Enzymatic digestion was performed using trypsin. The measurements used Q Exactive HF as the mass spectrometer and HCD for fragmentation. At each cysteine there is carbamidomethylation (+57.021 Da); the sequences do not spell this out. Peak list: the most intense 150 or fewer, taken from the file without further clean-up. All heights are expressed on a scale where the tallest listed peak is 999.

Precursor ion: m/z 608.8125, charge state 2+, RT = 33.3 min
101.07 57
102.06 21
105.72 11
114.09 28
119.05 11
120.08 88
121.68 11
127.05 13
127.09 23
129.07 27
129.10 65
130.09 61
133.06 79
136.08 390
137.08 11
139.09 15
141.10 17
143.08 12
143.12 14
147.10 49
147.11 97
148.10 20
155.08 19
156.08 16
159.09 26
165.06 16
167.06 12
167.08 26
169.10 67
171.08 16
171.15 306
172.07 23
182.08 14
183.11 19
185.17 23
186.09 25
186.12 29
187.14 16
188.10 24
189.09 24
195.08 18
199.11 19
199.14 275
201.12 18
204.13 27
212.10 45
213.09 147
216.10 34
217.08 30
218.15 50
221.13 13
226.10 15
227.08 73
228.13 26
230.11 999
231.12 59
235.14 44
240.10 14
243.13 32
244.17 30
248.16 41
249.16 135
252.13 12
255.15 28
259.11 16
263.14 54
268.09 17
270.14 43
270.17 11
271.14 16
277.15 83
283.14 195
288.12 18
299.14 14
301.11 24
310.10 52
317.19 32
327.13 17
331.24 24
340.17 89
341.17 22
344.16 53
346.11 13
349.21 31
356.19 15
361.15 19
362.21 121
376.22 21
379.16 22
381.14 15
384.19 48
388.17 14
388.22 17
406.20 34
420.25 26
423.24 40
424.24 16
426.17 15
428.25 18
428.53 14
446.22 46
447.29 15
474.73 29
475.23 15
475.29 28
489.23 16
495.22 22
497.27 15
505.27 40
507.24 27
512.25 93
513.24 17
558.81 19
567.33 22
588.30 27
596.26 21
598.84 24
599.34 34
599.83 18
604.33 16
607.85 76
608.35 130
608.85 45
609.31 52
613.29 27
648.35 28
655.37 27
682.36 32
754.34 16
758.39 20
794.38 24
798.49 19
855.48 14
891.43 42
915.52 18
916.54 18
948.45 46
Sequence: VVYLETPANPN (near certain, 99%)
Precursor mass error: -2.6 ppm
Share of listed intensity explained: 56%
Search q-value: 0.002
Measured neutral mass: 1215.610 Da
What each peak is: 102.06 (imm(E)); 133.06 (y1); 136.08 (imm(Y)); 137.08 (imm(Y) 13C); 141.10 (internal PA-CO); 169.10 (internal PA); 171.15 (a2); 186.09 (internal AN); 199.11 (internal TP); 199.14 (b2); 212.10 (y2-H2O); 213.09 (y2-NH3); 230.11 (y2); 231.12 (y2 13C); 235.14 (internal VY-CO); 243.13 (internal LE); 249.16 (internal YL-CO); 252.13 (internal TPA-H2O); 263.14 (internal VY); 270.14 (internal TPA); 277.15 (internal YL); 283.14 (internal PAN); 327.13 (y3-NH3); 344.16 (y3); 362.21 (b3); 376.22 (internal VYL); 384.19 (internal TPAN); 406.20 (internal YLE); 447.29 (a4); 475.29 (b4); 495.22 (y5-NH3); 505.27 (internal VYLE); 507.24 (internal YLET); 512.25 (y5); 596.26 (y6-NH3); 604.33 (b5); 613.29 (y6)